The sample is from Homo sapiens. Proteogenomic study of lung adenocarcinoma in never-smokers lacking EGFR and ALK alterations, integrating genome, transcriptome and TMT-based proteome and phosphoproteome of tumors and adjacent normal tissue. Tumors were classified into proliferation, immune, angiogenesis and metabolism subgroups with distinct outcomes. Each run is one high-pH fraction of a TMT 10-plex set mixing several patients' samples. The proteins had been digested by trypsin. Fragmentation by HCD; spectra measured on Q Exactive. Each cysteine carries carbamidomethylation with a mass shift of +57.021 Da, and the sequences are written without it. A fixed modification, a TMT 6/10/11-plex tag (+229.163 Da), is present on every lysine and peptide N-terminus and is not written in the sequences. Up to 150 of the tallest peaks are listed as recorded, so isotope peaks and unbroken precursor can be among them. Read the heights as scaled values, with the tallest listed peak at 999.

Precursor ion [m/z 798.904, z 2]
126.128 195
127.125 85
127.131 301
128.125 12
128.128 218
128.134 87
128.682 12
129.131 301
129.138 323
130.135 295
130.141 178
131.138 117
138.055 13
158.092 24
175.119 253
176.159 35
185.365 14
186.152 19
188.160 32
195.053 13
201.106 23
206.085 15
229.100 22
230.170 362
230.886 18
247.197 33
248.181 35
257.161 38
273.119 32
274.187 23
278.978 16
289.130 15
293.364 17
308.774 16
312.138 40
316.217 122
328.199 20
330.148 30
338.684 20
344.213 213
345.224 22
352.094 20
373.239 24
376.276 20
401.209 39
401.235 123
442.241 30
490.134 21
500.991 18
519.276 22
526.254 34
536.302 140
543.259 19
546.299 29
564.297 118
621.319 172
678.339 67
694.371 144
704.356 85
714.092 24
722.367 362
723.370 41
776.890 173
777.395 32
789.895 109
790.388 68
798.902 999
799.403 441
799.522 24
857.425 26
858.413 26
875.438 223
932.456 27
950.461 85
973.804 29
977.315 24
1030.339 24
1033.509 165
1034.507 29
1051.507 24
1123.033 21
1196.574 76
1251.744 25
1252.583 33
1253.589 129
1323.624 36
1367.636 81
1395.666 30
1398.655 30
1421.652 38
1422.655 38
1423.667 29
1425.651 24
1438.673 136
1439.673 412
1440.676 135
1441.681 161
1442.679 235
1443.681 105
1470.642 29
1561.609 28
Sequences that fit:
  NGYGTPMTSNAVR (very high, 99%)
Calculated monoisotopic mass: 1595.7929 Da | Intensity explained: 74% | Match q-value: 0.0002 | Order not shown by the fragments: P6-M7, S9-N10
Fragment annotation: 126.13 reporter, 127.13 reporter, 127.13 reporter, 128.13 reporter, 128.13 reporter, 128.13 reporter, 129.13 reporter, 129.14 reporter, 130.14 reporter, 130.14 reporter, 131.14 reporter, 158.09 y1-NH3, 175.12 y1, 201.11 int(PM-CO), 229.10 int(PM), 230.17 cleaved tag, 257.16 y2-NH3, 273.12 int(SNA), 274.19 y2, 312.14 int(TPM-H2O), 316.22 a1, 328.20 y3-NH3, 330.15 int(TPM), 344.21 b1, 345.22 y3, 373.24 a2, 401.24 b2, 442.24 y4-NH3, 536.30 a3, 546.30 y5, 564.30 b3, 621.32 b4, 694.37 a5, 704.36 b5-H2O, 722.37 b5, 723.37 b5 13C, 789.90 parent-H2O++, 798.90 parent++, 799.40 parent++ 13C, 857.43 y8-H2O, 858.41 y8-NH3, 875.44 y8, 932.46 b7-H2O, 950.46 b7, 1033.51 y10, 1034.51 y10 13C, 1051.51 b8, 1196.57 y11, 1252.58 b10, 1253.59 y12, 1323.62 b11